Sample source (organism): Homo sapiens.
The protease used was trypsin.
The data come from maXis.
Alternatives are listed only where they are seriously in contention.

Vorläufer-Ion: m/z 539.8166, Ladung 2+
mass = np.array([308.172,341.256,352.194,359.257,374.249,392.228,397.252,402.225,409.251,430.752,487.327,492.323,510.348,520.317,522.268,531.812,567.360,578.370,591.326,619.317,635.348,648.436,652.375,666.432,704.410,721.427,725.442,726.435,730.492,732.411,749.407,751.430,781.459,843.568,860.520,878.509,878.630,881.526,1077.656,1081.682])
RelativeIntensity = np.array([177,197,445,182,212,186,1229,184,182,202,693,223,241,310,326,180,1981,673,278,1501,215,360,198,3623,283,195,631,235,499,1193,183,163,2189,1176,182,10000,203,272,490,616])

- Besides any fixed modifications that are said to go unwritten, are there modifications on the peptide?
  Modifications to report: none.

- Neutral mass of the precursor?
  Neutral mass: 1077.619 Da; formula: (m/z − 1.00728) × 2.

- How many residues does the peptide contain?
  10 residues.

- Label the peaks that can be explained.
  397.252 (y3), 510.348 (y4), 567.360 (y5), 666.432 (y6), 781.459 (y7), 878.509 (y8), 430.752 (y8-H2O++), 308.172 (internal GLH), 619.317 (internal PDVGLH)

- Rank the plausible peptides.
  SIPDVGLHLK [firm, 99%]

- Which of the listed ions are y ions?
  y3, y4, y5, y6, y7 and y8.

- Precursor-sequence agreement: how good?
  Since the calculated m/z is 539.8164, the error works out to +0.4 ppm.

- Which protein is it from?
  Neuroblast differentiation-associated protein AHNAK (AHNAK, Q09666), residues 1452 to 1461.